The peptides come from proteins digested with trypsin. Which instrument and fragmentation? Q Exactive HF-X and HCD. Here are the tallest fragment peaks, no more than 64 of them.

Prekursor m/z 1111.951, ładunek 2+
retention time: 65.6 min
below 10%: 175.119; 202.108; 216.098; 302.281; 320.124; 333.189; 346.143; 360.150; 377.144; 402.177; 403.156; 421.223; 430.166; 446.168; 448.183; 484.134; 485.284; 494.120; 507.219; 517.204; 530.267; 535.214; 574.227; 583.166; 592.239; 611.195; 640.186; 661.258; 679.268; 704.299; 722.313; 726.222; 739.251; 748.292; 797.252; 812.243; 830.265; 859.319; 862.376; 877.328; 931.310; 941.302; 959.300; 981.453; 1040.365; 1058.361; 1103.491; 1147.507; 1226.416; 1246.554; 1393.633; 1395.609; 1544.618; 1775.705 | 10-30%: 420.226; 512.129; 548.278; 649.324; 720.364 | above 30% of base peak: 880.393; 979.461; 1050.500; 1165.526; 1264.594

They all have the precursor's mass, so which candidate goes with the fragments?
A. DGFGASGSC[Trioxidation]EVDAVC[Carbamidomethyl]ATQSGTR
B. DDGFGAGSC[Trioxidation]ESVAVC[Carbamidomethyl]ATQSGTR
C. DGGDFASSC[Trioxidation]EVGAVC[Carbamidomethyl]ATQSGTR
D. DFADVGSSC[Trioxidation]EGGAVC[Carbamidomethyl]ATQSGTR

A: DGFGASGSC[Trioxidation]EVDAVC[Carbamidomethyl]ATQSGTR. Totals of matched b and y ions: 21 for A, 9 for B, 9 for C and 9 for D.

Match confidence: high
Annotation:
880.393  y8
1165.526  y11
1264.594  y12
1050.500  y10
979.461  y9
720.364  y7
649.324  y6
548.278  y5
333.189  y3
1393.633  y13
959.300  b10
448.183  b5
535.214  b6
175.119  y1
661.258  b8-18
679.268  b8
941.302  b10-18
517.204  b6-18
377.144  b4
862.376  y8-18
1147.507  y11-18
931.310  a10
592.239  b7
574.227  b7-18
402.177  AVC[Carbamidomethyl]A internal
320.124  b3
1544.618  y14
1775.705  y17
216.098  QS internal
1226.416  b13-18
812.243  b9-18
446.168  DAVC[Carbamidomethyl] internal
830.265  b9
507.219  a6
530.267  y5-18
1040.365  b11-18